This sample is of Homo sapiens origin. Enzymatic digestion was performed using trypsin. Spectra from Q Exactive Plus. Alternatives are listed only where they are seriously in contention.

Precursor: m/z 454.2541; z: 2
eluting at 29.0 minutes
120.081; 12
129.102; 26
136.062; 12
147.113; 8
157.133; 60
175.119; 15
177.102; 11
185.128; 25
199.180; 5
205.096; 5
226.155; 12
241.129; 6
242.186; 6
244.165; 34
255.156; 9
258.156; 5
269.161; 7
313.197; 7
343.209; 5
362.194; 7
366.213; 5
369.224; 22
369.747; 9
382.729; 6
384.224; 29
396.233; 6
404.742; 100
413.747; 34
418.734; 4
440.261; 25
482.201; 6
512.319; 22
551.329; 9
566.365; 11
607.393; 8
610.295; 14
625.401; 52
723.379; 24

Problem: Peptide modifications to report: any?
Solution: Yes, the peptide is modified: phosphorylation on S6.

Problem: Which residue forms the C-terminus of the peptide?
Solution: K, lysine.

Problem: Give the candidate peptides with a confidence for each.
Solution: ALLKAS(ph)PK
Posterior probability: 0.99

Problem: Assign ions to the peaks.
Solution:
- 129.102: y1-H2O
- 147.113: y1
- 157.133: a2
- 185.128: b2
- 226.155: y2-H2O
- 242.186: internal LK
- 244.165: y2
- 362.194: y6^2
- 369.747: y7-H3PO4^2
- 384.224: y4-H3PO4
- 418.734: y7^2
- 482.201: y4
- 512.319: y5-H3PO4
- 566.365: b6-H3PO4
- 610.295: y5
- 625.401: y6-H3PO4
- 723.379: y6

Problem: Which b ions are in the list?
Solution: b2.

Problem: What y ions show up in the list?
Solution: y1, y2, y4, y5, y6 and y7.

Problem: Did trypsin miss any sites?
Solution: 1 in total, after K4.